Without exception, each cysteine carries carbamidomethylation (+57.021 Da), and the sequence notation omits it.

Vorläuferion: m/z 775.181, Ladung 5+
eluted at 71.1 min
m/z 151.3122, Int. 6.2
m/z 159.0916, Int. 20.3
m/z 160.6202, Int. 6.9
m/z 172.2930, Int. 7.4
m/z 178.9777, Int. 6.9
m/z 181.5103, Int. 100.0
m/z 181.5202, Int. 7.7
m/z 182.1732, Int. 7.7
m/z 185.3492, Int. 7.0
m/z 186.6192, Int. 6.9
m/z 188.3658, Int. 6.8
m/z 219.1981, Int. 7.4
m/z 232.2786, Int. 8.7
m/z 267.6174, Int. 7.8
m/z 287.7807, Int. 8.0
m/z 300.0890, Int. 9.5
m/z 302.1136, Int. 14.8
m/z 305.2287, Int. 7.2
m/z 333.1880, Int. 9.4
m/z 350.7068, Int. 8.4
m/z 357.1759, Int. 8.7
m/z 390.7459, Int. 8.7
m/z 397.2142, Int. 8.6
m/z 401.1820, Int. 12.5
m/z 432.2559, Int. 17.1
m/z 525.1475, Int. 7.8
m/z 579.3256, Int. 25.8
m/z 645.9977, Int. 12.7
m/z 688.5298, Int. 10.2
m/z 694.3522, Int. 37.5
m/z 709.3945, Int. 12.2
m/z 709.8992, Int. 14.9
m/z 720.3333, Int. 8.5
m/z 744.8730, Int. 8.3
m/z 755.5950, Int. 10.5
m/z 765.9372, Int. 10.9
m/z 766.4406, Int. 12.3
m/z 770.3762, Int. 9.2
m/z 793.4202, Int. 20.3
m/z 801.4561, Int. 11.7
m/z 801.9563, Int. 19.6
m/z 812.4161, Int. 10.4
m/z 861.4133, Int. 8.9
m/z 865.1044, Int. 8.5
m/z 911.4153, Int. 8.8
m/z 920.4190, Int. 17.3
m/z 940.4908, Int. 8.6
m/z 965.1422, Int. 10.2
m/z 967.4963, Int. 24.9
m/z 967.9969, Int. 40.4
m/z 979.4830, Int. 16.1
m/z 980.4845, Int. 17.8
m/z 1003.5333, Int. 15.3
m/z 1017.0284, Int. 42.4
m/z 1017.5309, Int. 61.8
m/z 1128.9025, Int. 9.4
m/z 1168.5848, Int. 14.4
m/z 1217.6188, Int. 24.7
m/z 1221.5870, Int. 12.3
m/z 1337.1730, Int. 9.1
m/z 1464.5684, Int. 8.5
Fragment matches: y3 +SAR (333.1880); y4 +V (432.2559); y5 +F (579.3256); y6 +D (694.3522); y7 +V (793.4202); y7²⁺ (397.2142); y9 +DA (979.4830); y11 +NQ (1221.5870); y13²⁺ +MS (720.3333); y16²⁺ +WDV (920.4190); b12²⁺ (709.3945); b13²⁺ +L (765.9372); b14²⁺ +A (801.4561); b17²⁺ +CDG (967.4963); b18²⁺ +V (1017.0284); b25³⁺ (965.1422); y16-H2O²⁺ (911.4153); VWD internal (401.1820); W immonium (159.0916); b12²⁺+i (709.8992); b13²⁺+i (766.4406); b14²⁺+i (801.9563); b17²⁺+i (967.9969); y9+i (980.4845); b18²⁺+i (1017.5309)
Proposed sequence: KIALSPEDRFFLLACDGVWDVMSNQDAVDFVSAR
Estimated confidence: 0.90
Mods: only the fixed ones
Molecular formula: C172H263N45O53S2
Calculated mass: 3870.8709 Da
Organism: Chlamydomonas reinhardtii
Order not shown by the fragments: K1-L12, C15-G17, W19-V21, M22-S23, N24-Q25, D26-A27, S32-R34

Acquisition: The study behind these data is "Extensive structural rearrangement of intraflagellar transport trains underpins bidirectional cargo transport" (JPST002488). Material from Chlamydomonas reinhardtii was analysed. Sample conditions: strain: CC-4422 (dhc1b-3, mt+); genotype: dhc1b-3 temperature-sensitive dynein-2 heavy chain mutant; material: cilia; treatment: 34 °C for 10 hours, in situ DSSO cross-linking; medium: Tris-acetate-phosphate (TAP); extract: DSSO cross-linked peptides, size exclusion chromatography fraction; fraction: SEC A4. Protease for the digest: trypsin. Data were collected on Orbitrap Eclipse.